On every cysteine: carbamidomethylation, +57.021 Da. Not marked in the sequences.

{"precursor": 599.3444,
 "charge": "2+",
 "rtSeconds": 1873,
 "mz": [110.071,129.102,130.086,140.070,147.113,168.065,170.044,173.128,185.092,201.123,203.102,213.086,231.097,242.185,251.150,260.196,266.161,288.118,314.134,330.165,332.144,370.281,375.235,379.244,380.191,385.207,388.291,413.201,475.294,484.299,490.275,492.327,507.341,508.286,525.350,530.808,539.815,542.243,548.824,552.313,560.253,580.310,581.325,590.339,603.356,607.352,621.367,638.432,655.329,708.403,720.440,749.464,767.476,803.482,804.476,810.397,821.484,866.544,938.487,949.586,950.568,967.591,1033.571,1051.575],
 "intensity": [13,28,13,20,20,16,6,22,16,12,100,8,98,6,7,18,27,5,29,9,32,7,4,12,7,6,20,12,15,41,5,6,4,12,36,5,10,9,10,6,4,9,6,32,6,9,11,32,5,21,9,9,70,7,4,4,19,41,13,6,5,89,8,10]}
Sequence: TETVELHKLK
Assignment confidence: confident
Other contenders: none
PTMs: none
Elemental formula: C53H92N14O17
Calculated mass: 1196.6765 Da
Precursor mass error: -1.9 ppm
Protein: SAP domain-containing ribonucleoprotein (SARNP, P82979)
Species: Homo sapiens
Order taken from the database: none
Interpreted peaks:
a2	203.102
b2	231.097
y8	967.591
y6	767.476
y7	866.544
y8 2+	484.299
y4	525.350
b3	332.144
y5	638.432
precursor-H2O 2+	590.339
b3-H2O	314.134
y1-H2O	129.102
internal HK	266.161
internal TV-CO	173.128
y3	388.291
y1	147.113
y2	260.196
y8-H2O 2+	475.294
immonium H	110.071
y1-NH3	130.086
b8	938.487
internal LHK	379.244
internal TV	201.123
b4-H2O	413.201
internal ELHK	508.286
b9	1051.575
y9 2+	548.824
y9-H2O 2+	539.815
y6-H2O	749.464
b5-H2O	542.243
internal ETV	330.165
b9-H2O	1033.571
b2-H2O	213.086
internal LH	251.150
internal ELH	380.191
y3-H2O	370.281
y8-H2O	949.586
internal LHKL	492.327
y2-H2O	242.185
b6-H2O	655.329
y8-NH3	950.568
y6-H2O 2+	375.235
b7	810.397
y4-H2O	507.341
b5	560.253

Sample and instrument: Sample from Homo sapiens. The data were collected using HCD fragmentation.